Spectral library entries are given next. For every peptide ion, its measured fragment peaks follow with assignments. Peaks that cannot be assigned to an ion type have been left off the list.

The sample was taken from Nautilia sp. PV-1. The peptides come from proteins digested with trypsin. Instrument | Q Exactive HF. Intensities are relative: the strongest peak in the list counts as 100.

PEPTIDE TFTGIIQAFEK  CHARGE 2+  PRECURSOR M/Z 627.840
102.055 2 E immonium
120.081 24 F immonium
129.102 16 y1-H2O
130.086 4 y1-NH3
147.113 12 y1
221.128 100 a2
242.149 3 internal IQ
249.123 24 b2
272.160 7 internal TGI
276.155 5 y2
389.182 2 b4-H2O
423.221 7 y3
494.260 15 y4
502.265 3 b5-H2O
605.293 3 y5-NH3
622.318 13 y5
735.401 28 y6
848.489 3 y7
905.510 21 y8
1006.555 37 y9
Estimated confidence: confident

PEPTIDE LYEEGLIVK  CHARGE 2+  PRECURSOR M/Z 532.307
129.102 28 y1-H2O
130.086 14 y1-NH3
136.075 100 Y immonium
147.113 27 y1
246.181 19 y2
249.159 70 a2
277.154 9 b2
284.196 6 internal GLI
359.265 7 y3
429.197 9 internal EEGL
529.369 15 y5
658.411 17 y6
769.444 6 y7-H2O
787.455 41 y7
950.513 22 y8
Estimated confidence: confident

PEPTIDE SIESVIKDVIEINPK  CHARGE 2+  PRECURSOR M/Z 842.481
129.102 40 y1-H2O
147.112 34 y1
173.128 65 a2
201.123 47 b2
226.155 17 y2-H2O
244.165 100 y2
330.166 12 b3
341.180 15 y3-NH3
358.207 36 y3
399.185 15 b4-H2O
417.195 10 b4
471.291 32 y4
498.254 39 b5-H2O
516.268 11 b5
584.851 10 y10++
677.899 12 y12++
742.419 37 y13++
872.463 10 b8
927.521 27 y8
1055.605 65 y9
1168.692 58 y10
1213.656 16 b11
1483.822 12 y13
Estimated confidence: confident

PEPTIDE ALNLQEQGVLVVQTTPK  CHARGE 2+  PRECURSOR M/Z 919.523
101.071 4 Q immonium
129.102 3 y1-H2O
157.133 22 a2
185.129 25 b2
200.139 20 internal LN-CO
228.134 26 internal LN
242.149 10 internal LQ
244.166 34 y2
258.108 5 internal QE
299.171 100 b3
345.213 11 y3
356.192 13 internal NLQ
384.260 20 a4
412.255 28 b4
446.260 13 y4
485.234 4 internal NLQE
523.287 14 b5-NH3
540.313 12 b5
556.310 3 y5-H2O
557.295 4 y5-NH3
574.319 35 y5
669.354 9 b6
673.387 39 y6
704.896 4 y13-H2O++
772.454 23 y7
780.384 4 b7-NH3
885.538 50 y8
984.609 12 y9
1041.629 49 y10
1049.567 3 b10-NH3
1152.662 12 y11-NH3
1169.690 34 y11
1280.713 12 y12-H2O
1298.729 54 y12
1409.763 18 y13-NH3
1426.790 23 y13
1539.864 4 y14
Estimated confidence: confident